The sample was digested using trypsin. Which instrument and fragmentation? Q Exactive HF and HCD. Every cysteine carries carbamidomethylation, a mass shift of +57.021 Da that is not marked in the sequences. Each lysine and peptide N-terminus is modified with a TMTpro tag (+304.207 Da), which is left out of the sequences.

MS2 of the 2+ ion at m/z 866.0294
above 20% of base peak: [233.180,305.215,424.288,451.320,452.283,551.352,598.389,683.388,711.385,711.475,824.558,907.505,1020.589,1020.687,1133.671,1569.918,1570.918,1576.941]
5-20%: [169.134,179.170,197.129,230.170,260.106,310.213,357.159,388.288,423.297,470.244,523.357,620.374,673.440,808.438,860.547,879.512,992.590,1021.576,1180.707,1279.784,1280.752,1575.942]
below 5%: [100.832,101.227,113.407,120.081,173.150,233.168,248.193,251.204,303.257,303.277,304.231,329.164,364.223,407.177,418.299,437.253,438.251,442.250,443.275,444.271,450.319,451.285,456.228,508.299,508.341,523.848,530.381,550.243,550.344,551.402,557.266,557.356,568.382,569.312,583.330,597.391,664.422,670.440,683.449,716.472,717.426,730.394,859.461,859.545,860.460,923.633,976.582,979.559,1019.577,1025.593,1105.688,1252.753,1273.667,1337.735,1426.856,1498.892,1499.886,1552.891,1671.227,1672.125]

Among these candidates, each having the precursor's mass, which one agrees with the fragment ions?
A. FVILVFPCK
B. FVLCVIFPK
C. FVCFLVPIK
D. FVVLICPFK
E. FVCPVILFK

E fits best.

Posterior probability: 99%
Fragment matches: 452.283 is b(1) | 711.385 is b(3) | 551.352 is b(2) | 451.320 is y(1) | 598.389 is y(2) | 711.475 is y(3) | 907.505 is b(5) | 1020.589 is b(6) | 424.288 is a(1) | 305.215 is whole tag | 1020.687 is y(6) | 824.558 is y(4) | 683.388 is a(3) | 1133.671 is b(7) | 357.159 is internal VCP | 879.512 is a(5) | 1180.707 is y(7) | 197.129 is internal PV | 523.357 is a(2) | 310.213 is internal PVI | 169.134 is internal PV-CO | 992.590 is a(6) | 1280.752 is b(8) | 470.244 is internal CPVI | 260.106 is internal VC | 1279.784 is y(8) | 423.297 is internal PVIL | 808.438 is b(4) | 923.633 is y(5) | 456.228 is internal VCPV | 120.081 is immonium F | 1252.753 is a(8)